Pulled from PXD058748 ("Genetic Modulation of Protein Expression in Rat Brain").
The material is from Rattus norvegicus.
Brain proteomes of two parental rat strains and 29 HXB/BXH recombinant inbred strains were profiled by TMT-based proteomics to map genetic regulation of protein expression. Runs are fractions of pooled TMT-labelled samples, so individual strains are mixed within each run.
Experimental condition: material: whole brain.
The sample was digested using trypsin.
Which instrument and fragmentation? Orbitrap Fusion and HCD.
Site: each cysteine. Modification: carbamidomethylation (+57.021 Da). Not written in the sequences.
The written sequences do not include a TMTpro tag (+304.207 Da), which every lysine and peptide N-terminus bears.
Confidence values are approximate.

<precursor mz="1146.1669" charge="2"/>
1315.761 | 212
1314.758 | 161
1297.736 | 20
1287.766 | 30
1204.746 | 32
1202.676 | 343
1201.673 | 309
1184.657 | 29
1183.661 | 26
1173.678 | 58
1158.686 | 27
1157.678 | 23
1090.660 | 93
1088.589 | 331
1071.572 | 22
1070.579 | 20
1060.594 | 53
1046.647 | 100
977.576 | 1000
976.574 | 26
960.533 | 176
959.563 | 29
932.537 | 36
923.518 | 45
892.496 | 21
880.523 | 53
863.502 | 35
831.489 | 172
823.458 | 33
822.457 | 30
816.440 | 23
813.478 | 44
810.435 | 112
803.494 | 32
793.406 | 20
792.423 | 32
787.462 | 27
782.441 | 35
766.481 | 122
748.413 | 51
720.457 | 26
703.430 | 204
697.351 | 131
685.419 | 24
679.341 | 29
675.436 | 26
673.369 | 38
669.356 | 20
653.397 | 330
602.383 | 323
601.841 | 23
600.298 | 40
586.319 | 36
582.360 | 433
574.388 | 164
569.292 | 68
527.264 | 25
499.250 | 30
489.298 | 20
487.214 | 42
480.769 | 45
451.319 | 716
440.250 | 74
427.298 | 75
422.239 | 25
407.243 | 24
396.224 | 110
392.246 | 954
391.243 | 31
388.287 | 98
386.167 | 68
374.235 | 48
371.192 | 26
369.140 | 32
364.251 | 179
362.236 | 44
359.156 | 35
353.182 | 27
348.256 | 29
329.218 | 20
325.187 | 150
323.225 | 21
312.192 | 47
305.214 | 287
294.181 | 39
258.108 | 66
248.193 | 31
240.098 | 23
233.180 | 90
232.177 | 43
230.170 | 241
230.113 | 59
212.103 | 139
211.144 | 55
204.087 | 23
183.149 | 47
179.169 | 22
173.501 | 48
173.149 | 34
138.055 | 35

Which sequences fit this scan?
SPLTQEQLIPNLAMK
Probability: 99%

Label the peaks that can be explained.
451.319 = y1, 582.360 = y2, 653.397 = y3, 766.481 = y4, 880.523 = y5, 977.576 = y6, 1090.660 = y7, 392.246 = b1, 489.298 = b2, 602.383 = b3, 703.430 = b4, 831.489 = b5, 960.533 = b6, 1088.589 = b7, 1201.673 = b8, 1314.758 = b9, 863.502 = y5-NH3, 685.419 = b4-H2O, 813.478 = b5-H2O, 1070.579 = b7-H2O, 1071.572 = b7-NH3, 1183.661 = b8-H2O, 1184.657 = b8-NH3, 1297.736 = b9-NH3, 364.251 = a1, 574.388 = a3, 675.436 = a4, 803.494 = a5, 932.537 = a6, 1060.594 = a7, 1173.678 = a8, 183.149 = internal-PL-CO, 211.144 = internal-PL, 212.103 = internal-PN, 230.113 = internal-TQ, 240.098 = internal-QE-H2O, 258.108 = internal-QE, 294.181 = internal-PLT-H2O, 312.192 = internal-PLT, 325.187 = internal-IPN, 353.182 = internal-EQL-H2O, 359.156 = internal-TQE, 371.192 = internal-EQL, 386.167 = internal-QEQ, 396.224 = internal-PNLA, 440.250 = internal-PLTQ, 487.214 = internal-TQEQ, 499.250 = internal-QEQL, 527.264 = internal-PNLAM, 569.292 = internal-PLTQE, 697.351 = internal-PLTQEQ, 305.214 = whole tag, 1202.676 = b8 isotope, 1315.761 = b9 isotope

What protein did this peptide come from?
E3 ubiquitin-protein ligase CHIP (Stub1, A6HD62), residues 274 to 288.

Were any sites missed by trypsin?
No, none.

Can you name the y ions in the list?
y1, y2, y3, y4, y5, y6 and y7.

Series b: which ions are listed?
b1, b2, b3, b4, b5, b6, b7, b8 and b9.